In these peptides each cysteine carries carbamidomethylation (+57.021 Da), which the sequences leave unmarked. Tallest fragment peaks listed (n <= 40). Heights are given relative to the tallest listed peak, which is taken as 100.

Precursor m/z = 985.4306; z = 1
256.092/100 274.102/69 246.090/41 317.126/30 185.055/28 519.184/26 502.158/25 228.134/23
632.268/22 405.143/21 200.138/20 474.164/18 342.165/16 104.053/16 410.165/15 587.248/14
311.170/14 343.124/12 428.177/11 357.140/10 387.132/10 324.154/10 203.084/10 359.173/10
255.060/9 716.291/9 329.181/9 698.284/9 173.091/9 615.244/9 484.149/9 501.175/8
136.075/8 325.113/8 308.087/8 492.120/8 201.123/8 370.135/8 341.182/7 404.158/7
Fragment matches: 274.102 -> b_3 +DSA | 405.143 -> b_4 +M | 519.184 -> b_5 +N | 632.268 -> b_6 +I | 387.132 -> b_4-H2O | 501.175 -> b_5-H2O | 502.158 -> b_5-NH3 | 615.244 -> b_6-NH3 | 716.291 -> b_7-NH3 | 311.170 -> int. NIT-H2O | 317.126 -> int. AMN | 329.181 -> int. NIT | 359.173 -> int. MNI | 404.158 -> int. SAMN | 104.053 -> M immonium | 136.075 -> Y immonium
Matches: {"DSAMNITAY": "98%"}
Mods: none; Formula: C41H64N10O16S; Precursor error: +1.1 ppm; Share of listed intensity explained: 42%; Backbone bonds with an ion: 4 of 8

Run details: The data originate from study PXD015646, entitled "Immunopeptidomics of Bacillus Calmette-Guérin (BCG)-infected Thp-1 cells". Sample details: organism: Homo sapiens infected with Mycobacterium bovis BCG; strain: THP-1; material: macrophage-like cells (PMA-differentiated); treatment: infection with BCG-GFP; extract: HLA class I-bound peptides (W6/32 immunoprecipitation); fraction: pooled odd HPLC fractions. Digestion: none; peptides measured without protease treatment. Source instrument: Orbitrap Fusion Lumos.